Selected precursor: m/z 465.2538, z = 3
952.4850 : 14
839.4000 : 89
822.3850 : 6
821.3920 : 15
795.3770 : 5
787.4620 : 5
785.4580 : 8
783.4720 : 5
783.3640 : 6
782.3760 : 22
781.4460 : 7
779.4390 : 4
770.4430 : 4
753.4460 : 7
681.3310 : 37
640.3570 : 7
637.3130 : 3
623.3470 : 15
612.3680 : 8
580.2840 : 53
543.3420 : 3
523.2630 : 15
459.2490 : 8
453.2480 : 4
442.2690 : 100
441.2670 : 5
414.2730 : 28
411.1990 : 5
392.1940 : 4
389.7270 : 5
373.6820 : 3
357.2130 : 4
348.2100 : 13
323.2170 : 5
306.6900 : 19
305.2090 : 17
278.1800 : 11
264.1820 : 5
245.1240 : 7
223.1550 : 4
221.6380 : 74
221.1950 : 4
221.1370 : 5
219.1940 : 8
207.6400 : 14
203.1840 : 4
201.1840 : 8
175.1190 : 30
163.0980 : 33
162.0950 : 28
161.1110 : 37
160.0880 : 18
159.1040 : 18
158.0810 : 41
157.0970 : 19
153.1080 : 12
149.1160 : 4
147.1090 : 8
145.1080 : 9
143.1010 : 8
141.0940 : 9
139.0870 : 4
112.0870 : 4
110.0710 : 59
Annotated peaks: 175.12 y1, 523.26 y5, 580.28 y6, 681.33 y7, 782.38 y8, 839.40 y9, 952.49 y10, 442.27 b1, 221.64 b1^2+, 278.18 b2^2+, 612.37 b3, 306.69 b3^2+, 357.21 b4^2+, 245.12 y2-NH3, 392.19 y3-NH3, 821.39 y9-H2O, 822.39 y9-NH3, 411.20 y9-H2O^2+, 348.21 b4-H2O^2+, 414.27 a1, 459.25 prec-H2O^3+, 110.07 imm(H), 112.09 imm(R-NH3), 305.21 whole tag
Peptide: (itraq8)-HIGTTGGGFSR
Probability correct: 0.99
Mods: an iTRAQ 8-plex tag on the N-terminus
Formula: C53[13C]7H96N19[15N]O18
Mass error: -1.5 ppm
Matched intensity: 61%
Backbone bonds with an ion: 7 of 10
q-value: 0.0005
Protein: Uncharacterized protein (PTTT1_LOCUS2693, A0A8J9SUX5)
Protein's organism: Phaeodactylum tricornutum
Observed mass: 1392.740 Da

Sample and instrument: The sample analysed here came from Phaeodactylum tricornutum. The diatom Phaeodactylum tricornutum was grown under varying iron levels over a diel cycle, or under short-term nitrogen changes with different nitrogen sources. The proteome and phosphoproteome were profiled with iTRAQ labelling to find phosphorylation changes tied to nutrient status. Experimental condition: material: cells. The digestion used trypsin. Note that the instrument was LTQ Orbitrap Velos.